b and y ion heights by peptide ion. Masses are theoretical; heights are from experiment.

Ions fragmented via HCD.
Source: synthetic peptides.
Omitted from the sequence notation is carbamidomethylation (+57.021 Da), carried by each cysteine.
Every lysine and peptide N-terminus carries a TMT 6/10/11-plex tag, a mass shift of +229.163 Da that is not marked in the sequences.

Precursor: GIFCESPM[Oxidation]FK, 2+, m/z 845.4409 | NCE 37
287.192;84 "b_1",
376.276;72 "y_1",
400.276;100 "b_2",
523.344;49 "y_2",
547.344;57 "b_3",
707.375;42 "b_4",
767.432;16 "y_4",
836.417;83 "b_5",
854.464;9 "y_5",
923.449;83 "b_6",
983.507;2 "y_6",
1020.502;2 "b_7",
1143.538;2 "y_7",
1167.538;2 "b_8",
1290.606;2 "y_8"

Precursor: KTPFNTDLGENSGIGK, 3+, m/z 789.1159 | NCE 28
294.218;3 "b_1^2",
344.742;8 "b_2^2",
376.276;9 "y_1",
402.742;2 "y_6^2",
433.297;57 "y_2",
466.802;8 "b_4^2",
495.775;1 "y_8^2",
523.824;12 "b_5^2",
546.381;12 "y_3",
552.317;4 "y_9^2",
574.347;10 "b_6^2",
587.428;5 "b_1",
603.403;32 "y_4",
631.861;100 "b_7^2",
688.403;44 "b_8^2",
690.435;21 "y_5",
716.914;22 "b_9^2",
781.435;43 "b_10^2",
804.478;22 "y_6",
838.456;24 "b_11^2",
881.972;17 "b_12^2",
910.483;13 "b_13^2",
932.597;1 "b_4",
933.520;5 "y_7",
967.025;12 "b_14^2",
990.542;16 "y_8",
995.536;2 "b_15^2",
1046.640;2 "b_5",
1103.626;9 "y_9",
1218.653;2 "y_10",
1262.714;3 "b_7",
1375.799;1 "b_8"

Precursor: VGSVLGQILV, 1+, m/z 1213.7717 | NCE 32
329.239;22 "b_1",
386.260;10 "b_2",
473.292;37 "b_3",
572.361;68 "b_4",
685.445;59 "b_5",
742.466;33 "b_6",
870.525;100 "b_7",
983.609;56 "b_8",
1096.693;27 "b_9"

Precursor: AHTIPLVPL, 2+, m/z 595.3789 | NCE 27
229.155;100 "y_2",
326.703;5 "b_4^2",
328.223;4 "y_3",
375.229;6 "b_5^2",
431.771;32 "b_6^2",
438.266;1 "b_2",
481.305;15 "b_7^2",
538.360;4 "y_5",
539.314;3 "b_3",
652.398;37 "b_4",
862.535;7 "b_6",
961.603;39 "b_7"

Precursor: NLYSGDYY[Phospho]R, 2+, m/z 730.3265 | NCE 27
175.119;27 "y_1",
344.213;33 "b_1",
418.149;5 "y_2",
457.297;33 "b_2",
581.212;100 "y_3",
620.361;32 "b_3",
696.239;3 "y_4",
707.393;13 "b_4",
753.260;13 "y_5",
764.414;4 "b_5",
840.292;21 "y_6",
879.441;80 "b_6",
1003.356;21 "y_7",
1042.504;12 "b_7",
1116.440;14 "y_8"

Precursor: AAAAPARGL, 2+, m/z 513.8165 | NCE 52
132.102;9 "y_1",
189.123;6 "y_2",
257.161;7 "y_5^2",
301.207;32 "b_1",
328.198;32 "y_7^2",
345.224;5 "y_3",
372.244;58 "b_2",
443.282;100 "b_3",
513.314;13 "y_5",
514.319;78 "b_4",
584.352;3 "y_6",
611.371;2 "b_5",
655.389;3 "y_7",
682.409;2 "b_6",
726.426;3 "y_8"

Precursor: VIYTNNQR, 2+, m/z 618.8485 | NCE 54
175.119;50 "y_1",
303.178;9 "y_2",
329.239;100 "b_1",
417.220;4 "y_3",
442.323;52 "b_2",
531.263;3 "y_4",
605.386;13 "b_3",
632.311;2 "y_5",
706.434;2 "b_4",
795.374;1 "y_6",
820.477;1 "b_5",
908.458;1 "y_7"

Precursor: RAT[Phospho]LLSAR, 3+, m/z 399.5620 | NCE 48
175.119;100 "y_1",
193.639;83 "b_1^2",
229.158;6 "b_2^2",
246.156;17 "y_2",
280.182;1 "y_5^2",
333.188;61 "y_3",
386.271;7 "b_1",
446.272;38 "y_4",
457.308;3 "b_2",
559.356;13 "y_5"

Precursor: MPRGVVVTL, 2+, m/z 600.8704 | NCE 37
132.102;27 "y_1",
233.150;100 "y_2",
336.197;15 "b_4^2",
361.211;47 "b_1",
385.731;27 "b_5^2",
435.265;70 "b_6^2",
484.799;81 "b_7^2",
535.323;60 "b_8^2",
614.365;8 "b_3",
770.454;8 "b_5",
840.530;45 "y_8",
869.523;35 "b_6",
968.591;22 "b_7"

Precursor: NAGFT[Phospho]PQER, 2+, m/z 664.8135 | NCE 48
175.119;100 "y_1",
304.162;17 "y_2",
344.213;76 "b_1",
415.250;45 "b_2",
432.220;6 "y_3",
472.272;97 "b_3",
529.273;83 "y_4",
619.340;41 "b_4"

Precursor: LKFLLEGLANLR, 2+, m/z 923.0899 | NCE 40
175.119;59 "y_1",
288.203;11 "y_2",
343.254;33 "b_1",
402.246;12 "y_3",
473.283;9 "y_4",
586.367;6 "y_5",
601.899;38 "b_6^2",
630.410;93 "b_7^2",
643.389;100 "y_6",
686.952;38 "b_8^2",
700.512;46 "b_2",
722.471;30 "b_9^2",
751.966;13 "y_11^2",
772.431;12 "y_7",
779.492;28 "b_10^2",
836.034;5 "b_11^2",
847.581;36 "b_3",
885.515;14 "y_8",
960.665;34 "b_4",
998.599;23 "y_9",
1073.749;21 "b_5",
1145.668;34 "y_10",
1202.791;21 "b_6",
1259.813;29 "b_7",
1502.926;11 "y_11",
1557.977;7 "b_10"

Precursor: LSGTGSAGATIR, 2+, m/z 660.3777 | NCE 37
175.119;89 "y_1",
288.203;11 "y_2",
343.254;56 "b_1",
389.251;6 "y_3",
430.286;23 "b_2",
460.288;3 "y_4",
487.308;12 "b_3",
517.309;9 "y_5",
588.346;25 "y_6",
645.377;26 "b_5",
675.378;7 "y_7",
732.400;52 "y_8",
803.446;24 "b_7",
833.448;11 "y_9",
860.468;49 "b_8",
890.469;31 "y_10",
931.505;40 "b_9",
977.501;100 "y_11",
1032.552;32 "b_10"

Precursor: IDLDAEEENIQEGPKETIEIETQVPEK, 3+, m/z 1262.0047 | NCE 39
343.254;15 "b_1",
376.276;41 "y_1",
458.281;43 "b_2",
505.318;4 "y_2",
571.365;7 "b_3",
602.371;100 "y_3",
651.361;1 "y_9^2",
686.392;47 "b_4",
701.440;15 "y_4",
757.429;12 "b_5",
758.427;4 "y_11^2",
829.498;3 "y_5",
886.472;21 "b_6",
930.546;6 "y_6",
1015.515;13 "b_7",
1059.588;4 "y_7",
1070.562;3 "b_15^2",
1078.614;3 "y_15^2",
1135.084;4 "b_16^2",
1144.557;12 "b_8",
1172.672;4 "y_8",
1185.607;3 "b_17^2",
1242.150;2 "b_18^2",
1258.600;20 "b_9",
1301.715;4 "y_9",
1306.671;3 "b_19^2",
1371.684;6 "b_10",
1414.799;1 "y_10",
1449.771;1 "y_21^2",
1499.743;4 "b_11",
1628.785;4 "b_12",
1685.807;2 "b_13"

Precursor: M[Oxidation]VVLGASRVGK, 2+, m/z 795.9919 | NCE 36
376.276;66 "y_1",
377.206;45 "b_1",
433.297;26 "y_2",
476.274;30 "b_2",
508.824;12 "y_8^2",
532.366;26 "y_3",
575.342;20 "b_3",
607.893;25 "y_10^2",
775.499;23 "y_5",
846.536;13 "y_6",
903.557;100 "y_7",
1016.641;90 "y_8",
1115.710;87 "y_9",
1214.778;77 "y_10"